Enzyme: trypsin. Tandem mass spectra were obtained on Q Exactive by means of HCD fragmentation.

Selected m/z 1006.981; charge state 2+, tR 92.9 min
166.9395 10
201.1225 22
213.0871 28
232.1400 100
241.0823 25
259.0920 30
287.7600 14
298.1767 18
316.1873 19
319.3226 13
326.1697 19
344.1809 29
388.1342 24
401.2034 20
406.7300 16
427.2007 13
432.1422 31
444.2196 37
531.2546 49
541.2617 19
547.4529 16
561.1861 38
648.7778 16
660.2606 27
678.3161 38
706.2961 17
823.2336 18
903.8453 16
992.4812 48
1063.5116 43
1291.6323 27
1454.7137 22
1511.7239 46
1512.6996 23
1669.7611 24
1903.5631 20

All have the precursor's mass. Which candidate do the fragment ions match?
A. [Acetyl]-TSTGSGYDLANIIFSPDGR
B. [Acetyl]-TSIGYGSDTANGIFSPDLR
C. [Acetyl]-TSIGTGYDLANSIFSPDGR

C fits best.

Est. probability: 99%
Interpreted peaks: 232.1400 [y2], 531.2546 [y5], 992.4812 [y9], 1511.7239 [y14], 1063.5116 [y10], 678.3161 [y6], 444.2196 [y4], 344.1809 [b3], 213.0871 [b2-18], 1291.6323 [y12], 1669.7611 [y16], 1454.7137 [y13], 201.1225 [SI internal], 401.2034 [b4], 316.1873 [a3], 541.2617 [b6-18], 326.1697 [b3-18], 427.2007 [y4-17]